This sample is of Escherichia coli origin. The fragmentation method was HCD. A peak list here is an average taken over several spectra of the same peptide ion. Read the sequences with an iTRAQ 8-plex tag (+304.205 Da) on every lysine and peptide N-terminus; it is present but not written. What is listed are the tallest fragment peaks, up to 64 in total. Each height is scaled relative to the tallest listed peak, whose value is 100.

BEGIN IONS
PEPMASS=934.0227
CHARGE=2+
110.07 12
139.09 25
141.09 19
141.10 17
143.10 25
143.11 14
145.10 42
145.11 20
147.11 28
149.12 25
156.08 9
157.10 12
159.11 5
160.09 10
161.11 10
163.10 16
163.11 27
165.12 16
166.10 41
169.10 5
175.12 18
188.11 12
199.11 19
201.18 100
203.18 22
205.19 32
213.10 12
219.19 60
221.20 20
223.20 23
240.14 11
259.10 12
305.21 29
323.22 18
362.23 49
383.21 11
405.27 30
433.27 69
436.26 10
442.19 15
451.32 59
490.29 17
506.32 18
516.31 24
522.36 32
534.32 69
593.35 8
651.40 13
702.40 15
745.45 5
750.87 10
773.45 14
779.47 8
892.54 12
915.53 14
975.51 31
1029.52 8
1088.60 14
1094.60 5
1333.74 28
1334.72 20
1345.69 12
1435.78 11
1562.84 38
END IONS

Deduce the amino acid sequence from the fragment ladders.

Precursor m/z 934.0227, charge 2+, neutral mass 1866.031 Da.

Start at 19.018 (water plus a proton) and follow the y series from the C-terminus:
y1 451.32: +432.30 = K(+304.21)
y2 522.36: +71.04 = A
y3 651.40: +129.04 = E
y4 779.47: +128.07 = Q
y5 892.54: +113.07 = L/I
y7 1094.60: +202.06 = a gap consistent with A + M, or C + V, or D + S
y? 1333.74: +239.14 = unidentified residues
MH+ minus the last y ion: 533.30 = a gap consistent with Q + T, after taking off the terminal +304.21

Series: b; read from: N-terminus; start: a proton (1.007):
b1 362.23: +361.22 = G with the terminal +304.21
b2 433.27: +71.04 = A
b3 534.32: +101.05 = T
b5 702.40: +168.08 = a gap consistent with A + P
b6 773.45: +71.05 = A
b8 975.51: +202.06 = a gap consistent with A + M, or C + V, or D + S
b9 1088.60: +113.09 = L/I
b11 1345.69: +257.09 = a gap consistent with E + Q
Remainder from the last b ion to MH+ minus water: 503.34 = a gap consistent with A + K(+304.21)

Putting the steps together: GAT[168.08]A[202.06]LQEAK. This is not a full sequence. L is written for L/I.

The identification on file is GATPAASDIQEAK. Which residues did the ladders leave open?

PA accounts for the 168.08 gap (calc. 168.090).
SD accounts for the 202.06 gap (calc. 202.059).
Calculated mass 1866.031 Da; observed 1866.031 Da.

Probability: 99%
Annotation: 451.32 y1 | 522.36 y2 | 651.40 y3 | 779.47 y4 | 892.54 y5 | 1094.60 y7 | 1333.74 y10 | 362.23 b1 | 433.27 b2 | 534.32 b3 | 702.40 b5 | 773.45 b6 | 975.51 b8 | 1088.60 b9 | 1345.69 b11 | 516.31 b3-18 | 405.27 a2 | 506.32 a3 | 745.45 a6 | 240.14 internal PAA | 442.19 internal PAASD | 305.21 intact tag | 1334.72 y10 13C